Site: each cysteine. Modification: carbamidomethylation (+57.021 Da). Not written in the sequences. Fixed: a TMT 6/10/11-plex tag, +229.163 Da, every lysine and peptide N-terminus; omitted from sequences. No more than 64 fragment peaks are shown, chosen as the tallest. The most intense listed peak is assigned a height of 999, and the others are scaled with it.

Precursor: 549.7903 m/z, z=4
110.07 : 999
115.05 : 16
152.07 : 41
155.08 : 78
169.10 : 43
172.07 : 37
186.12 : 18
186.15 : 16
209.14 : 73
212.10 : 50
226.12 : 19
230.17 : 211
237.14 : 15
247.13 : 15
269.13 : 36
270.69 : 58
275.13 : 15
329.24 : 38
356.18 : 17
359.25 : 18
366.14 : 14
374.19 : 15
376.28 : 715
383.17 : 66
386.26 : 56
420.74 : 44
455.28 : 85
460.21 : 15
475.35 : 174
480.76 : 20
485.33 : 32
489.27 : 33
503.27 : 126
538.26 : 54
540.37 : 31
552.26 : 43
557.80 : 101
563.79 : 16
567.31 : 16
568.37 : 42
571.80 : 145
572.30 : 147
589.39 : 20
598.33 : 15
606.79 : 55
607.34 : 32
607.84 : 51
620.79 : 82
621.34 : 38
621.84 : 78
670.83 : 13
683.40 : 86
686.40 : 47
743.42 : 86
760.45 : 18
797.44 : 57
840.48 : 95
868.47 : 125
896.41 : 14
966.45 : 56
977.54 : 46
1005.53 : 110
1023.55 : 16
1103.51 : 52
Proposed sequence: VGS(+79.97)LDNAHHVPGGGNVK
Confidence in the match: 99%
Modifications: phosphorylation on S3
Mass error: +3.0 ppm
Explained intensity: 84%
Bond coverage: 9 of 16
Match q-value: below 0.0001
Source protein: Microtubule-associated protein 2 (Map2, P20357)
Protein's organism: Mus musculus
Measured neutral mass: 2195.132 Da
Order not shown by the fragments: S3-A7, V10-P11
Explained peaks: 110.07: imm(H); 115.05: internal GG; 155.08: internal PG; 172.07: internal GN; 209.14: internal HV-CO; 212.10: internal PGG; 230.17: intact tag; 237.14: internal HV; 247.13: internal HH-CO; 269.13: internal PGGG; 275.13: internal HH; 329.24: b1; 359.25: y1-NH3; 374.19: internal HHV; 376.28: y1; 383.17: internal PGGGN; 386.26: b2; 420.74: y7-NH3++; 455.28: b3-H3PO4; 460.21: internal NAHH; 475.35: y2; 503.27: b8-H3PO4++; 552.26: b8++; 568.37: b4-H3PO4; 571.80: b9-H3PO4++; 572.30: b9-H3PO4++ M+1; 589.39: y3; 607.34: y10-NH3++; 620.79: b9++; 621.34: b10-H3PO4++; 683.40: b5-H3PO4; 686.40: y5-NH3; 743.42: y6-NH3; 760.45: y6; 797.44: b6-H3PO4; 840.48: y7-NH3; 868.47: b7-H3PO4; 966.45: b7; 1005.53: b8-H3PO4; 1103.51: b8

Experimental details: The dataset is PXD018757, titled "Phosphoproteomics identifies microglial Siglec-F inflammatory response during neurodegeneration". The sample was sourced from Mus musculus. Conditions of this sample: method: TMT labelled, phosphopeptide enrichment, LC-MS/MS. Proteins were digested with trypsin. MS2 fragmentation method: HCD.